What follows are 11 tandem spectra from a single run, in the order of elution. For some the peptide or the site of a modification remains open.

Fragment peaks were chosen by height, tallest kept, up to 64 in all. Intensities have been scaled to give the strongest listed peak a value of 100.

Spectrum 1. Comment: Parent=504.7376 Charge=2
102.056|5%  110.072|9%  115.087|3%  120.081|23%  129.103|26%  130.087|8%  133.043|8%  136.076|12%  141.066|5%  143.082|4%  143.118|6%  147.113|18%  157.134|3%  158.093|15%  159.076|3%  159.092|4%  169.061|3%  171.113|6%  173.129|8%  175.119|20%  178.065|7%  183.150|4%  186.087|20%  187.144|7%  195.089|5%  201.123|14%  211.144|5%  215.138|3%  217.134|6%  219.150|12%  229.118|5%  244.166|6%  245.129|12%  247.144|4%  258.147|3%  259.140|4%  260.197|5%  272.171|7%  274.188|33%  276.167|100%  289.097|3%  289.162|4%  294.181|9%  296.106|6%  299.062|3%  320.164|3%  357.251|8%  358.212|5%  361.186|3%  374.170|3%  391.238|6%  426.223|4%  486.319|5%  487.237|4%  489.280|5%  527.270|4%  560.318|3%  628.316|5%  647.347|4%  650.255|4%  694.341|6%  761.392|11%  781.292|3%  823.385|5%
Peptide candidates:
1) NAEGDVEFK, probability 0.98
Peak labels: 147.113 [y1] | 294.181 [y2] | 694.341 [y6] | 823.385 [y7] | 186.087 [b2] | 129.103 [y1-18] | 130.087 [y1-17] | 169.061 [b2-17] | 158.093 [a2] | 102.056 [imm(E)] | 120.081 [imm(F)]

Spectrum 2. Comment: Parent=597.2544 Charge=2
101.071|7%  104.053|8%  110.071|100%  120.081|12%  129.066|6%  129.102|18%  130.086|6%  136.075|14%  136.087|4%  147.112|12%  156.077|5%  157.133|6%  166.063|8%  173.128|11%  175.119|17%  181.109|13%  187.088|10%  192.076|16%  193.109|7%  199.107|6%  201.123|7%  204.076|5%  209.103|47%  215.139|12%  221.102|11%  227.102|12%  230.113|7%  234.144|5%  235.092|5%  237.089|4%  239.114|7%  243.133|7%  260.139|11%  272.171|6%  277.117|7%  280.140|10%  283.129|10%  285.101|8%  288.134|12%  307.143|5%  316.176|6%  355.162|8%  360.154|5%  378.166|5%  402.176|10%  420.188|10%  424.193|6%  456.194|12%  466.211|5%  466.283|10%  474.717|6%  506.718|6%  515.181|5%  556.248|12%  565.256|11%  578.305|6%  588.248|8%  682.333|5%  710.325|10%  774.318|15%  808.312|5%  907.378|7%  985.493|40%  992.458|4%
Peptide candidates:
1) HM[+15.9949]EGFGVHTY, probability 0.35
Peak labels: 283.129 [y2] | 420.188 [y3] | 285.101 [b2] | 774.318 [b7] | 456.194 [b8^2] | 506.718 [b9^2] | 402.176 [y3-18] | 221.102 [b2-64] | 710.325 [b7-64] | 565.256 [p-64^2] | 588.248 [p-18^2] | 104.053 [imm(M)] | 110.071 [imm(H)] | 120.081 [imm(F)] | 136.075 [imm(Y)]

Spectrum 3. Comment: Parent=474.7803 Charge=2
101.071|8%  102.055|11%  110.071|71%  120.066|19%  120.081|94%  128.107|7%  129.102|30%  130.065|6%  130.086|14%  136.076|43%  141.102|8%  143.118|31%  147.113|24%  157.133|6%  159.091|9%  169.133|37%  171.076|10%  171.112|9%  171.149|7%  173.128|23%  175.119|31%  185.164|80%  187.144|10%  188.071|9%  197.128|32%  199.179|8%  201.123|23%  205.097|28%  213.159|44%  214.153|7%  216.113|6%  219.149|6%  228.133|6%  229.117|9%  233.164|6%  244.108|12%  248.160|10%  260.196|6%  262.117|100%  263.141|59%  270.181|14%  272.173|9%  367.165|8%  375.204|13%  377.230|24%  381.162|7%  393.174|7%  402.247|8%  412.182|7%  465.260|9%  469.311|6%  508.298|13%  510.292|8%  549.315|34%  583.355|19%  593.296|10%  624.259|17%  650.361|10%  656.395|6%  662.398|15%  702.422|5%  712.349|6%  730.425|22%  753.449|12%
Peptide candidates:
1) KGVAINFVT, probability 0.75
Peak labels: 120.066 [y1] | 469.311 [b5] | 583.355 [b6] | 730.425 [b7] | 102.055 [y1-18] | 201.123 [y2-18] | 120.081 [imm(F)]

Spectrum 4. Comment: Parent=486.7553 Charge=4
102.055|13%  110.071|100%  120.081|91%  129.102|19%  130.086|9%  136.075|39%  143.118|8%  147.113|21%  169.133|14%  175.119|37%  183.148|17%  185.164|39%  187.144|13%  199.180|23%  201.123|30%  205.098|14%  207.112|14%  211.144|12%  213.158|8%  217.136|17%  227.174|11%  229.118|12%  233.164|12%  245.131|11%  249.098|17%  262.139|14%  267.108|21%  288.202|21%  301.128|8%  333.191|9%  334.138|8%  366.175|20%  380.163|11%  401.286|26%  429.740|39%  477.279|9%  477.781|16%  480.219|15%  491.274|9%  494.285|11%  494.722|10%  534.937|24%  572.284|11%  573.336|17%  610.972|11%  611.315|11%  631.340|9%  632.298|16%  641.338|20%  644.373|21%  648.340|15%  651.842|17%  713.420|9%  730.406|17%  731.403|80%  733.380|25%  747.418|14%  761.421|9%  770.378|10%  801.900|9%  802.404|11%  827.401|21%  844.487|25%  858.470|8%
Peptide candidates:
1) IVEHYGYTHLSAGDLLR, probability 0.99
Peak labels: 175.119 [y1] | 288.202 [y2] | 401.286 [y3] | 573.336 [y5] | 644.373 [y6] | 731.403 [y7] | 844.487 [y8] | 491.274 [y9^2] | 651.842 [y12^2] | 733.380 [y13^2] | 801.900 [y14^2] | 534.937 [y14^3] | 610.972 [y16^3] | 213.158 [b2] | 185.164 [a2] | 199.180 [internal LL-28] | 201.123 [internal LS] | 227.174 [internal LL] | 229.118 [internal VE] | 249.098 [internal EH-18] | 267.108 [internal EH] | 301.128 [internal HY] | 366.175 [internal VEH] | 102.055 [imm(E)] | 110.071 [imm(H)] | 136.075 [imm(Y)] | 802.404 [y14^2 iso1]

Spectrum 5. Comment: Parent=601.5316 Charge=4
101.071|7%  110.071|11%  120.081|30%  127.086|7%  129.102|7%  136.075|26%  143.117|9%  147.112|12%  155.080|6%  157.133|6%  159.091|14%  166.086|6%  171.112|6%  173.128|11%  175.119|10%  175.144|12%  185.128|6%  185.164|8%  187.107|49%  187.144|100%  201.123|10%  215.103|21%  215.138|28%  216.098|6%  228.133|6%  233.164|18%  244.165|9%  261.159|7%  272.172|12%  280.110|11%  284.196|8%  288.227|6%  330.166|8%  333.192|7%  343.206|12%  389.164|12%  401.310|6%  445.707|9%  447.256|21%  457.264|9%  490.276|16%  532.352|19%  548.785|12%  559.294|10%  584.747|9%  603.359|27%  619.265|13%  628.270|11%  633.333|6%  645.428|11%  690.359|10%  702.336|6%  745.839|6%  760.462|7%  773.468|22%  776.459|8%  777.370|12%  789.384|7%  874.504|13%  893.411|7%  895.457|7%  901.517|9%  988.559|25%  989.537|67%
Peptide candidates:
1) HSHATQDLYDSIAAGNYPEWK, probability 0.90
Peak labels: 147.112 [y1] | 333.192 [y2] | 559.294 [y4] | 893.411 [y7] | 389.164 [b7^2] | 445.707 [b8^2] | 584.747 [b10^2] | 628.270 [b11^2] | 129.102 [y1-18] | 619.265 [b11-18^2] | 101.071 [imm(Q)] | 110.071 [imm(H)] | 136.075 [imm(Y)] | 159.091 [imm(W)]

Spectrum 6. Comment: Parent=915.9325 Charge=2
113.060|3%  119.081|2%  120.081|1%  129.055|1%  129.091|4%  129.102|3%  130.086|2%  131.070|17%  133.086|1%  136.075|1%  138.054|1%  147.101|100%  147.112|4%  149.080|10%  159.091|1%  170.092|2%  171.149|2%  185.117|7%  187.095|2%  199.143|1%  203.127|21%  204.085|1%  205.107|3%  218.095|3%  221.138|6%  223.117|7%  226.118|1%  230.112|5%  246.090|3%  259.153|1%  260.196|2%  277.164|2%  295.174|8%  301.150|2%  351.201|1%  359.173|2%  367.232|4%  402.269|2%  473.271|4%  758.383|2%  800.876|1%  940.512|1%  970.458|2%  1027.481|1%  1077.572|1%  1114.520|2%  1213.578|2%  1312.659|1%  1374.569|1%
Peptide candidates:
1) TQAEC[+57.0215]YHYLFDAAIK via the M+1 peak, probability 0.90
Peak labels: 147.112 [y1] | 260.196 [y2] | 402.269 [y4] | 940.512 [y8] | 1077.572 [y9] | 800.876 [y13^2] | 230.112 [b2] | 301.150 [b3] | 129.102 [y1-18] | 130.086 [y1-17] | 120.081 [imm(F)] | 136.075 [imm(Y)]

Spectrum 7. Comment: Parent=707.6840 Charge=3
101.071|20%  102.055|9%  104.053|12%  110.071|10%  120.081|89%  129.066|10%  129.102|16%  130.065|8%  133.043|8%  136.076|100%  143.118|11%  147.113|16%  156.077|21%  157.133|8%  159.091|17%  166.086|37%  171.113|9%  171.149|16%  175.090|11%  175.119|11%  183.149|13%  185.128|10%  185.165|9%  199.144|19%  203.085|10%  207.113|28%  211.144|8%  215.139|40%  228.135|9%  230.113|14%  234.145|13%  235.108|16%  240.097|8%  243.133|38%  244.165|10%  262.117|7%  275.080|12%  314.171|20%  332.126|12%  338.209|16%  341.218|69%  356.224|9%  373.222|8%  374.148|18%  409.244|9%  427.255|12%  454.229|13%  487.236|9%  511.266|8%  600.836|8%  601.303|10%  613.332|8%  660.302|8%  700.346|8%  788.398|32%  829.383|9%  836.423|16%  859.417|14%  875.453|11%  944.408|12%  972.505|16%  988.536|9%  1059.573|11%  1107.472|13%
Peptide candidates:
1) C[+57.0215]NVLVNIEQQSPDIAQGVH, probability 0.75
Peak labels: 156.077 [y1] | 511.266 [y5] | 836.423 [y8] | 275.080 [b2] | 374.148 [b3] | 487.236 [b4] | 700.346 [b6] | 972.505 [y18-17^2] | 133.043 [a1] | 101.071 [imm(Q)] | 102.055 [imm(E)] | 110.071 [imm(H)]

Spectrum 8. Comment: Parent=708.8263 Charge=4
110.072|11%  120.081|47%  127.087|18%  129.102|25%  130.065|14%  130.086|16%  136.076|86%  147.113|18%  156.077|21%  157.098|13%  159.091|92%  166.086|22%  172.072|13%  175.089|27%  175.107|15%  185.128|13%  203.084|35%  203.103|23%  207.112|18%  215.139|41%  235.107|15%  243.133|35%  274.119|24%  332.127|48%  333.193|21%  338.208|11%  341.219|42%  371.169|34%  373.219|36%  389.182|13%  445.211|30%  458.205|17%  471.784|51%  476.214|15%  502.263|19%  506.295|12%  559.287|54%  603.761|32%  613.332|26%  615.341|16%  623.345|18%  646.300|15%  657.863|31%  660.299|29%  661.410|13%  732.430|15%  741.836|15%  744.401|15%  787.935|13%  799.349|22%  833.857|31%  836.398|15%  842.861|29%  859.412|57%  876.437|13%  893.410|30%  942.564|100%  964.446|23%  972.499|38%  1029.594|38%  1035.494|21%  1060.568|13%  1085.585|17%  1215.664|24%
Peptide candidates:
1) VGGTN[+0.9840]HSHATQDLYDSIAAGNYPEWK, probability 0.80
2) VGGTNHSHATQ[+0.9840]DLYDSIAAGNYPEWK, probability 0.05
Peak labels for the first candidate: 147.113 [y1] | 333.193 [y2] | 559.287 [y4] | 836.398 [y6] | 893.410 [y7] | 964.446 [y8] | 1035.494 [y9] | 157.098 [b2] | 603.761 [b12^2] | 660.299 [b13^2] | 741.836 [b14^2] | 799.349 [b15^2] | 842.861 [b16^2] | 130.086 [y1-17] | 445.211 [y3-17] | 833.857 [b16-18^2] | 129.102 [a2] | 110.072 [imm(H)] | 136.076 [imm(Y)] | 159.091 [imm(W)]

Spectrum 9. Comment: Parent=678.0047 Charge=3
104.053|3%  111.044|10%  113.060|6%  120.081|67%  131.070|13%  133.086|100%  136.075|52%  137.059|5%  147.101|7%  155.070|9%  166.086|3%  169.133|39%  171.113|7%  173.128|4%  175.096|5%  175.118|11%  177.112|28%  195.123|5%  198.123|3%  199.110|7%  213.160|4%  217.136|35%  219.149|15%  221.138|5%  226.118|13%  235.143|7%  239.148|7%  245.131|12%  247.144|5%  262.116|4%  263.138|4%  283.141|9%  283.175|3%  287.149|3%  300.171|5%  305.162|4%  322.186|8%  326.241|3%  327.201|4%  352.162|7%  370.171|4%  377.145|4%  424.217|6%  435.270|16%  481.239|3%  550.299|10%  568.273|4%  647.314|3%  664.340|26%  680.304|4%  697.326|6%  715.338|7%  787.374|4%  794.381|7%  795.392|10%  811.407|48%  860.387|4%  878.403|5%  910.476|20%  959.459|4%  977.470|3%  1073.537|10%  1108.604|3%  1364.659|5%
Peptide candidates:
1) LMPTPQGSFYVFNDIFR, probability 0.99
Peak labels: 175.118 [y1] | 322.186 [y2] | 435.270 [y3] | 550.299 [y4] | 664.340 [y5] | 811.407 [y6] | 910.476 [y7] | 1073.537 [y8] | 1364.659 [y11] | 795.392 [y13^2] | 245.131 [b2] | 959.459 [b9] | 305.162 [y2-17] | 647.314 [y5-17] | 794.381 [b8-18] | 217.136 [a2] | 198.123 [internal PQ-28] | 219.149 [internal VF-28] | 226.118 [internal PQ] | 235.143 [internal YV-28] | 247.144 [internal VF] | 262.116 [internal FN] | 263.138 [internal YV] | 283.141 [internal PQG] | 370.171 [internal PQGS] | 377.145 [internal FND] | 424.217 [internal PTPQ] | 481.239 [internal PTPQG] | 568.273 [internal PTPQGS] | 680.304 [internal PQGSFY] | 104.053 [imm(M)] | 120.081 [imm(F)] | 136.075 [imm(Y)]

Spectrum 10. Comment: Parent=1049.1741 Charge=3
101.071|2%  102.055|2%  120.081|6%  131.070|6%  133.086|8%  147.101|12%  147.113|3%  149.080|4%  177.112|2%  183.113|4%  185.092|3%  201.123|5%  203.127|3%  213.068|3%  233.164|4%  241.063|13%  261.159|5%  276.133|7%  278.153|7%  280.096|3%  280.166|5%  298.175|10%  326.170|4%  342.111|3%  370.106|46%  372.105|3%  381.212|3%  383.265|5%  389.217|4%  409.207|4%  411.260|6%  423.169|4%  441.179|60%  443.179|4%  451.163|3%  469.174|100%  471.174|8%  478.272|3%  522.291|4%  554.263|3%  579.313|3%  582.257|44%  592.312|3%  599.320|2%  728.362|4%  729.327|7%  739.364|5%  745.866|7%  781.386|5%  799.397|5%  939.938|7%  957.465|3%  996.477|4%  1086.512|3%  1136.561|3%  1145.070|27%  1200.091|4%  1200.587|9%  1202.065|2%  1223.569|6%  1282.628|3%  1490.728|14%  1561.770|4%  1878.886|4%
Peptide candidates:
1) C[+39.9949]PEVLFQPSLIGMEAPGIHETTYNSIMK, probability 0.75
Peak labels: 147.113 [y1] | 278.153 [y2] | 478.272 [y4] | 592.312 [y5] | 957.465 [y8] | 1086.512 [y9] | 1223.569 [y10] | 1490.728 [y13] | 745.866 [y13^2] | 1561.770 [y14] | 781.386 [y14^2] | 939.938 [y17^2] | 996.477 [y18^2] | 1145.070 [y21^2] | 1282.628 [y23^2] | 241.063 [b2] | 370.106 [b3] | 469.174 [b4] | 582.257 [b5] | 729.327 [b6] | 1200.091 [y22-18^2] | 1200.587 [y22-17^2] | 451.163 [b4-18] | 213.068 [a2] | 342.111 [a3] | 441.179 [a4] | 554.263 [a5] | 183.113 [internal SL-18] | 185.092 [internal PS] | 201.123 [internal SL] | 233.164 [internal LF-28] | 261.159 [internal LF] | 276.133 [internal FQ] | 280.166 [internal PSL-18] | 298.175 [internal PSL] | 326.170 [internal PEV] | 389.217 [internal LFQ] | 411.260 [internal PSLI] | 599.320 [internal PSLIGM] | 101.071 [imm(Q)] | 102.055 [imm(E)] | 120.081 [imm(F)]

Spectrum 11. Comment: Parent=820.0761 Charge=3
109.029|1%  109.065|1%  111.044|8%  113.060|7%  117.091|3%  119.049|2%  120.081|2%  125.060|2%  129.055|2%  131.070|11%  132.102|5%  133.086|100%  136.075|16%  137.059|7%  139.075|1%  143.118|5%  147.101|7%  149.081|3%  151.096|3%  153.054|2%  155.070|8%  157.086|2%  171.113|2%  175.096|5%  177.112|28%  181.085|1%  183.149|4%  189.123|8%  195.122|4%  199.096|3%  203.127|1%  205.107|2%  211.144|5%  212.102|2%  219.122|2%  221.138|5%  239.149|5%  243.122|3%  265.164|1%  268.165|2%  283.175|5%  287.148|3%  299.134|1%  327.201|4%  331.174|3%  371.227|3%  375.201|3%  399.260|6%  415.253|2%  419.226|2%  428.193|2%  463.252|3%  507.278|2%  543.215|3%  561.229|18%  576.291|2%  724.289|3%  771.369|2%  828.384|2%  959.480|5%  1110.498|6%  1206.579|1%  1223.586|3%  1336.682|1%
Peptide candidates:
1) VAGNGPLGEAEDLLYPGGSFDPLGL, probability 0.90
Peak labels: 132.102 [y1] | 189.123 [y2] | 399.260 [y4] | 959.480 [y10] | 171.113 [b2] | 1110.498 [b12] | 1223.586 [b13] | 1336.682 [b14] | 143.118 [a2] | 120.081 [imm(F)] | 136.075 [imm(Y)]

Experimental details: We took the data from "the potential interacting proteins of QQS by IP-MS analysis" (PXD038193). Organism of origin: Arabidopsis thaliana. Experimental condition: material: anthers; time: flower stage 12-15; genotype: wild type; extract: anti-FLAG immunoprecipitation. Digestion protease: trypsin. The spectra come from LTQ, and fragmentation was by HCD.